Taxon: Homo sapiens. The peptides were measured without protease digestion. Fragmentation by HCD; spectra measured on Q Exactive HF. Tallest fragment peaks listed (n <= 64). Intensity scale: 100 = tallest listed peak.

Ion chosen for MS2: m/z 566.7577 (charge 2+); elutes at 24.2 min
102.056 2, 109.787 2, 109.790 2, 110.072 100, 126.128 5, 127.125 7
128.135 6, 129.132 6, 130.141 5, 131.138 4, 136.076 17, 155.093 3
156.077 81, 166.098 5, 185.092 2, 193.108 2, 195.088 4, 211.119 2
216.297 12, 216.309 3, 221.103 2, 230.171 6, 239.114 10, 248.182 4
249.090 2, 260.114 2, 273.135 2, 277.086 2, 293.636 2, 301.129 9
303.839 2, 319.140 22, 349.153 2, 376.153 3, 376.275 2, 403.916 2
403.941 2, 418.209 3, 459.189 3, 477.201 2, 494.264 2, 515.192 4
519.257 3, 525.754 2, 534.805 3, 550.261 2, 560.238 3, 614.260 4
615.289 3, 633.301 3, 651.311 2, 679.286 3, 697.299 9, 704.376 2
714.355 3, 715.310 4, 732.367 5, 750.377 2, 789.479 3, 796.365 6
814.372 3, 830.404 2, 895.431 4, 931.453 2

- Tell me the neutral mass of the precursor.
  Subtract 1.00728 from the m/z and multiply the result by 2: 1131.501 Da.

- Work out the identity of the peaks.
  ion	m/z
y1+	156.077
y2+	319.140
y3+	418.209
y4+	519.257
b2+	239.114
b4+	515.192
b5+	614.260
b6+	715.310
b7+	814.372
y2-H2O+	301.129
y7-CH4SO+	830.404
y8-CH4SO+	931.453
b2-H2O+	221.103
b5-CH4SO+	550.261
b6-CH4SO+	651.311
b6-H2O+	697.299
b6-H2O++	349.153
b7-CH4SO+	750.377
b7-H2O+	796.365
a2+	211.119
TM[Oxidation] internal	249.090
M[Oxidation]E internal	277.086
M[Oxidation]EV internal	376.153
TM[Oxidation]EV internal	477.201
E immonium	102.056
H immonium	110.072
Y immonium	136.076

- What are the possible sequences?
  {"HTM[Oxidation]EVTVYH": 0.99}

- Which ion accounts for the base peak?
  m/z 110.072 is due to H immonium, that is, the immonium ion of histidine.

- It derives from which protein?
  Melanocyte protein PMEL (PMEL, P40967), residues 182 to 190.

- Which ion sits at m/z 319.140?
  You are looking at y2+ at m/z 319.140, which corresponds to the last 2 residues (YH), charge 1+.